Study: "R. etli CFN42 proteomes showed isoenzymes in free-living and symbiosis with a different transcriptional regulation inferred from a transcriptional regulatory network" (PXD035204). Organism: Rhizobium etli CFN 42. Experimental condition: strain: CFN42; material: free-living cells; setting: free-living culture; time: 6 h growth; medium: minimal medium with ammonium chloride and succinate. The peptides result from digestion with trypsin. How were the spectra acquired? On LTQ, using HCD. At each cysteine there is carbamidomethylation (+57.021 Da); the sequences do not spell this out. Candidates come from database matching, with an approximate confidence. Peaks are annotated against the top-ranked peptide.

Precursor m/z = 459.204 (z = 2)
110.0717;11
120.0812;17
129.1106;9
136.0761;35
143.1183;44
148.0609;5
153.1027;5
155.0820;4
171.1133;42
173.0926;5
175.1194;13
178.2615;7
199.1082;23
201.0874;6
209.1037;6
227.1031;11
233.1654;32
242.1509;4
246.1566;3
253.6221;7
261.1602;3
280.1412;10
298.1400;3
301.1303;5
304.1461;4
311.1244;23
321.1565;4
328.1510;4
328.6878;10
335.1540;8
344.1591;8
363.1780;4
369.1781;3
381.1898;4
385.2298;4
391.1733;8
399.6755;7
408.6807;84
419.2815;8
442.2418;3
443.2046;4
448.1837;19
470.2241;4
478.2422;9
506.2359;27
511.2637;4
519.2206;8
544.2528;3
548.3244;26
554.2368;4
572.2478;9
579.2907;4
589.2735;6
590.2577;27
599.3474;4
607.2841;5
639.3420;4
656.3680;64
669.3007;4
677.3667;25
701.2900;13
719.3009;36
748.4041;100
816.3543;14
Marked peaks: y1 (148.0609); y2 (311.1244); y3 (448.1837); y4 (519.2206); y5 (590.2577); y6 (719.3009); y7 (816.3543); y7^2+ (408.6807); b2 (199.1082); b3 (328.1510); b5 (470.2241); b6 (607.2841); b6^2+ (304.1461); y5-H2O (572.2478); y6-H2O (701.2900); y7-H2O^2+ (399.6755); b6-H2O (589.2735); a2 (171.1133); a6 (579.2907); internal-EA-CO (173.0926); internal-EA (201.0874); internal-AH (209.1037); internal-PE (227.1031); internal-AAH (280.1412); internal-PEA (298.1400); internal-HY (301.1303); internal-PEAA (369.1781); internal-AAHY (443.2046); internal-PEAAH (506.2359); internal-PEAAHY (669.3007); imm(H) (110.0717); imm(Y) (136.0761)
Ranking:
#1 TPEAAHYE - confident
PTMs: none
Formula: C40H56N10O15
Calculated mass: 916.3927 Da
Share of listed intensity explained: 51%
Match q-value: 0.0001
Precursor neutral mass: 916.393 Da